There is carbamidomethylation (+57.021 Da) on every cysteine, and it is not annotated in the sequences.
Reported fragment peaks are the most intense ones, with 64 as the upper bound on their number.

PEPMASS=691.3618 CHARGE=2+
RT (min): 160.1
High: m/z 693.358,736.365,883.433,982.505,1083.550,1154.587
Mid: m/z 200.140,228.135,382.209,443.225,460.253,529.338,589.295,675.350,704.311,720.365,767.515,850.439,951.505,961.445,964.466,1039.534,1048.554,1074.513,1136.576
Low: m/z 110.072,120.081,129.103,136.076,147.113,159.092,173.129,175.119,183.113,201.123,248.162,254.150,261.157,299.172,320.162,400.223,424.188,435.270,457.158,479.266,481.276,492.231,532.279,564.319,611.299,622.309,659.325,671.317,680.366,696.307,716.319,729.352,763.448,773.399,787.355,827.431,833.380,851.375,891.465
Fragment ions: 175.119 = y_1 +R, 460.253 = y_4 +PST, 589.295 = y_5 +E, 736.365 = y_6 +F, 883.433 = y_7 +F, 982.505 = y_8 +V, 1083.550 = y_9 +T, 1154.587 = y_10 +A, 228.135 = b_2 +NI, 299.172 = b_3 +A, 400.223 = b_4 +T, 443.225 = y_4-NH3, 1136.576 = y_10-H2O, 382.209 = b_4-H2O, 481.276 = b_5-H2O, 200.140 = a_2, 173.129 = int(TV-CO), 183.113 = int(TV-H2O), 201.123 = int(TV), 424.188 = int(FFE), 120.081 = Imm-F
Sequence: NIATVFFEPSTR
P(correct): 99%
Calculated monoisotopic mass: 1380.7038 Da
Backbone bonds with an ion: 8 of 11
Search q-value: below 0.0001
Neutral mass: 1380.709 Da
Further peaks fit a co-eluting peptide: TAFVLFPDEDTK (2+), giving 147.113 = y_1, 248.162 = y_2, 320.162 = b_3, 492.231 = y_4, 704.311 = y_6, 851.375 = y_7, 891.465 = b_8, 964.466 = y_8

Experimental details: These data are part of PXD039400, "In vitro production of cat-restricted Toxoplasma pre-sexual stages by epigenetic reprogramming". The study's record names Homo sapiens and Toxoplasma gondii RH. Conditions of this sample: strain: RH AP2XII-1 mAID / AP2XI-2 mAID; material: infected human foreskin fibroblast cells; genotype: AP2XII-1 and AP2XI-2 conditional double knockdown (auxin-inducible degron); treatment: indole-3-acetic acid (AP2 depletion); time: 48 h; medium: DMEM with 10% fetal bovine serum. The digesting enzyme was trypsin. The data come from Q Exactive HF.